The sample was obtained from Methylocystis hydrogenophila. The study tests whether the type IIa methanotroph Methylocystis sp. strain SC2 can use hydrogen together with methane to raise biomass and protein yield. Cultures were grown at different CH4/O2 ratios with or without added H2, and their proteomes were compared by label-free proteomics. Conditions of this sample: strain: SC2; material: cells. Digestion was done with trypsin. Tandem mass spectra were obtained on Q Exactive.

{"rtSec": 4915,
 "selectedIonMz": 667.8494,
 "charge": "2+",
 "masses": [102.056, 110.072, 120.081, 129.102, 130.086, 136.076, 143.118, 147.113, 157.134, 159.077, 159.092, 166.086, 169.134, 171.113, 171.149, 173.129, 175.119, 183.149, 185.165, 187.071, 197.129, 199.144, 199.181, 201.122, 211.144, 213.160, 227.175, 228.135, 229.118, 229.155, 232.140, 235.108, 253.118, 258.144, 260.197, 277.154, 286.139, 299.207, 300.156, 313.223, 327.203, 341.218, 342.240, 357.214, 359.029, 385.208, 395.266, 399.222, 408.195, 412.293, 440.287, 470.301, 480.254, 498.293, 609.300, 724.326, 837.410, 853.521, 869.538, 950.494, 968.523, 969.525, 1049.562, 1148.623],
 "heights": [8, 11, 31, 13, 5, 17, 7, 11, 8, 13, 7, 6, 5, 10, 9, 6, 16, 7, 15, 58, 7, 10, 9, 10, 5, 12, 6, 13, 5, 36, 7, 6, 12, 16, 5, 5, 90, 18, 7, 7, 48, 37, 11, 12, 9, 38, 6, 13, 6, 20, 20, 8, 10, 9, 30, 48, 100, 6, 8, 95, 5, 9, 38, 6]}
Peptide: GEVVIIDEFTGR (confident, 99%)
Elemental formula: C59H95N15O20
Theoretical neutral mass: 1333.6878 Da
Precursor error: -2.6 ppm
Share of listed intensity explained: 62%
Bonds covered: 9 of 11
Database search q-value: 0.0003
Neutral mass: 1333.684 Da
Assigned peaks: y(1) = 175.119, y(2) = 232.140, y(4) = 480.254, y(5) = 609.300, y(6) = 724.326, y(7) = 837.410, y(8) = 950.494, y(9) = 1049.562, y(10) = 1148.623, b(2) = 187.071, b(3) = 286.139, b(4) = 385.208, b(5) = 498.293, a(2) = 159.077, a(3) = 258.144, a(4) = 357.214, a(5) = 470.301, int VV-CO = 171.149, int VI-CO = 185.165, int VV = 199.144, int II-CO = 199.181, int EV-CO = 201.122, int VI = 213.160, int II = 227.175, int EV = 229.118, imm. E = 102.056, imm. F = 120.081